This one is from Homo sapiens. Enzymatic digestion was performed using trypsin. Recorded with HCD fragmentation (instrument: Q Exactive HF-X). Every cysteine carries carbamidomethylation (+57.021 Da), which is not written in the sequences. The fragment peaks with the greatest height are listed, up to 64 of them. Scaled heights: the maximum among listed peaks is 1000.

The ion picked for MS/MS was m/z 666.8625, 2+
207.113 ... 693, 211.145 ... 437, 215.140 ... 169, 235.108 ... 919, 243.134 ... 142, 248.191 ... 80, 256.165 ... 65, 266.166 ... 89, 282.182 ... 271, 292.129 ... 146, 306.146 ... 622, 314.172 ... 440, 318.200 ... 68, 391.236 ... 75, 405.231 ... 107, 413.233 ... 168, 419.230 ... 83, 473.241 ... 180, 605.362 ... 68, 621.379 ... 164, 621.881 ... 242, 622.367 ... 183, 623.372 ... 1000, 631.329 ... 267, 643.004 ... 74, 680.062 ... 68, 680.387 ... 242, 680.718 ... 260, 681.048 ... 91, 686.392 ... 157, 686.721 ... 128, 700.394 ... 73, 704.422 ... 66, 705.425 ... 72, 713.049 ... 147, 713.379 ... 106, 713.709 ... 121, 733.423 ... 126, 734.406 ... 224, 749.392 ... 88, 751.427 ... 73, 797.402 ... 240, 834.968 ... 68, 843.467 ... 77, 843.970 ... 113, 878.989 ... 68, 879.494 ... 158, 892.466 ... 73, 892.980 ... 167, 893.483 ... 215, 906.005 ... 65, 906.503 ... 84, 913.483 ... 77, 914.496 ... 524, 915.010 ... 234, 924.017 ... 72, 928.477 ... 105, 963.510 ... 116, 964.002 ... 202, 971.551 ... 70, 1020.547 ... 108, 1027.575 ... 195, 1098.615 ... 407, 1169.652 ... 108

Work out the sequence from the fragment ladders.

The neutral mass of the precursor (m/z 666.8625, 2+) is 1331.710 Da.

We read the y series from the C-terminus, starting from water plus a proton (19.018):
y ion 266.166: +247.148 = a gap (residues unknown)
y ion 413.233: +147.067 = F
y ion 623.372: +210.139 = possibly L/I + P
y ion 751.427: +128.055 = Q
y ion 914.496: +163.069 = Y
y ion 1027.575: +113.079 = L/I
y ion 1098.615: +71.040 = A
y ion 1169.652: +71.037 = A
Gap between the last y ion and the whole peptide (MH+): 163.07 = Y

From the N-terminus, the b series, with one proton (1.007) as its origin:
b2 235.108: +234.101 = possibly A + Y, or F + S, or H + P
b3 306.146: +71.038 = A
b4 419.230: +113.084 = L/I

From these steps alone: YAALYQ[210.139]F[247.148]. Any L could be I.

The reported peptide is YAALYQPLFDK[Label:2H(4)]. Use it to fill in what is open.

The gap of 210.139 is PL, calculated 210.137.
The gap of 247.148 is DK[Label:2H(4)], calculated 247.147.
Its calculated mass is 1331.706 Da, and the precursor gives 1331.710.

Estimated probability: 99%
Peaks accounted for: a2 207.113; internal PL 211.145; b2 235.108; internal AAL 256.165; y2 266.166; internal YQ 292.129; b3 306.146; a4 391.236; y3 413.233; b4 419.230; internal PLFD 473.241; y5-H2O 605.362; y5 623.372; y6-H2O 733.423; y6-NH3 734.406; y6 751.427; y7 914.496; y8 1027.575; y9 1098.615; y10 1169.652